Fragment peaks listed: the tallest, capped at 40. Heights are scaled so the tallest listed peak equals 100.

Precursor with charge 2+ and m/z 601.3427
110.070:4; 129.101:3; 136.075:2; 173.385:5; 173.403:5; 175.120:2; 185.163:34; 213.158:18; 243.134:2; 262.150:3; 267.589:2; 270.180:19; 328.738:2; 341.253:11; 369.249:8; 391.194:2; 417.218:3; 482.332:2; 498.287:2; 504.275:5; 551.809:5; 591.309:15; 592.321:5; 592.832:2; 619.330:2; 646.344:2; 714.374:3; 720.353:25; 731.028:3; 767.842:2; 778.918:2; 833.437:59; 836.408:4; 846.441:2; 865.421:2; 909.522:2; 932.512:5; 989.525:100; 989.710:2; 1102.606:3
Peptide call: VIGVLESIQ[Deamidated]SR - 99%
Chemical formula: C52H92N14O18 | Calculated monoisotopic mass: 1200.6714 Da | Error: -0.5 ppm | Bond coverage: 10 of 10 | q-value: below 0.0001 | Protein match: Catalase-peroxidase (katG, A0A0D8FQQ1) | Measured neutral mass: 1200.671 Da
Marked peaks: 989.525: y9; 833.437: y7; 185.163: a2; 720.353: y6; 270.180: b3; 213.158: b2; 591.309: y5; 341.253: a4; 369.249: b4; 932.512: y8; 551.809: y10 2+; 504.275: y4; 1102.606: y10; 417.218: y7 2+; 262.150: y2; 391.194: y3; 592.832: precursor-NH3 2+; 175.120: y1; 482.332: b5; 243.134: int. LE

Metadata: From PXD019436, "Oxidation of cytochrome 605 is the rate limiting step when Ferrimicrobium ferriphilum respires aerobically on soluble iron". The analysed material came from Ferrimicrobium acidiphilum DSM 19497. Proteolysis was carried out with trypsin. For these measurements the instrument was Orbitrap Fusion and fragmentation was done by HCD.